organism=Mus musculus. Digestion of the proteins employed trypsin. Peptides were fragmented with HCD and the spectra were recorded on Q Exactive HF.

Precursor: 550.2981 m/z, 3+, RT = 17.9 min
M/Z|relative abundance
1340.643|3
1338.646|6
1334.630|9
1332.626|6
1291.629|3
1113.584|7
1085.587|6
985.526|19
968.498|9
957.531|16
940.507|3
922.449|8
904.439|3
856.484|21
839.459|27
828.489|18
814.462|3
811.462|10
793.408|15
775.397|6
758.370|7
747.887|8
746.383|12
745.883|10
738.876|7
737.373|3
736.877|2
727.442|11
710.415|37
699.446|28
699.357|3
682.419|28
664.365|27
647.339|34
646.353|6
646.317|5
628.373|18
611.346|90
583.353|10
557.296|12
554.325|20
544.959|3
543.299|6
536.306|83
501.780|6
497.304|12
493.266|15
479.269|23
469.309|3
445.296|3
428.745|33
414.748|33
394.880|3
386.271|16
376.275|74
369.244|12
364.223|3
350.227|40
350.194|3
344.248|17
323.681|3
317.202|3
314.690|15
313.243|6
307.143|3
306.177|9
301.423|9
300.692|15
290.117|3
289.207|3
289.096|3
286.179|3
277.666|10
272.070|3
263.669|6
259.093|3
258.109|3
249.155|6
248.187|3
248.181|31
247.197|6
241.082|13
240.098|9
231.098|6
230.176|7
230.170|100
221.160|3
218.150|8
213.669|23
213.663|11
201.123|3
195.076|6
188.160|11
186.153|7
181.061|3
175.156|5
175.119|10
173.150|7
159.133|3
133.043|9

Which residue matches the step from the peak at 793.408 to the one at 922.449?
The step is 129.041; glutamate (E) has residue mass 129.043 and matches it.

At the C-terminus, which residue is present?
K = lysine.

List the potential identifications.
(tmt)-RQGGVEEQC(cam)K(tmt)
ID confidence: 0.99
Next best: none found

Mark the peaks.
133.043: C(cam) immonium
230.170: tag ion
231.098: internal EE-CO
240.098: internal EQ-H2O
241.082: internal EE-H2O
249.155: b2-NH3++
258.109: internal EQ
259.093: internal EE
277.666: b3-NH3++
286.179: b3++
289.096: internal QC(cam)
306.177: b4-NH3++
314.690: b4++
364.223: b5++
376.275: y1
386.271: b1
428.745: b6++
493.266: b7++
497.304: b2-NH3
536.306: y2
554.325: b3-NH3
557.296: b8++
611.346: b4-NH3
628.373: b4
646.353: y3-H2O
647.339: y3-NH3
664.365: y3
699.446: a5
710.415: b5-NH3
727.442: b5
775.397: y4-H2O
793.408: y4
828.489: a6
839.459: b6-NH3
856.484: b6
904.439: y5-H2O
922.449: y5
957.531: a7
968.498: b7-NH3
985.526: b7
1085.587: a8
1113.584: b8

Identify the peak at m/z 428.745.
The identity of the m/z 428.745 peak is b6++: the first 6 residues (RQGGVE), charge 2+.